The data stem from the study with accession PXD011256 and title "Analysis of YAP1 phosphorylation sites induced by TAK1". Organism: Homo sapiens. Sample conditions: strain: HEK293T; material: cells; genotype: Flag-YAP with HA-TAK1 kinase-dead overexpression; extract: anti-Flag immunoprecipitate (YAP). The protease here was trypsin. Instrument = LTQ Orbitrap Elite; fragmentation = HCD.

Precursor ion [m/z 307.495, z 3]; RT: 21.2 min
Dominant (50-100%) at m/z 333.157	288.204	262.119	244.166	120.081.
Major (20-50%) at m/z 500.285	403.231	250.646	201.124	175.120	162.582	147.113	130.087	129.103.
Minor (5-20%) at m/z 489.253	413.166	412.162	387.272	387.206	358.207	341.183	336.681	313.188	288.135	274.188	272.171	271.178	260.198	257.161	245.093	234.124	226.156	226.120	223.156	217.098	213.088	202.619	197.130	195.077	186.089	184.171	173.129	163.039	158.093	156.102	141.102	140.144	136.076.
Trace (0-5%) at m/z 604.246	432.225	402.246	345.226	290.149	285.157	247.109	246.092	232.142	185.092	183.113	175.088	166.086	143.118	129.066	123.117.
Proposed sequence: FNAVMNPK
Probability: 0.99
Other candidates: none in contention
Modifications: none
Taxon: Homo sapiens
Specificity: one end was not made by the enzyme
Stretches of unproven order: none
Labelled peaks: 120.081 -> imm(F), 129.103 -> y1-H2O, 130.087 -> y1-NH3, 147.113 -> y1, 158.093 -> int. NA-CO, 186.089 -> int. NA, 226.156 -> y2-H2O, 234.124 -> a2, 244.166 -> y2, 245.093 -> b2-NH3, 246.092 -> int. MN, 262.119 -> b2, 285.157 -> int. NAV, 333.157 -> b3, 341.183 -> y3-NH3, 358.207 -> y3, 387.206 -> y7++, 432.225 -> b4, 489.253 -> y4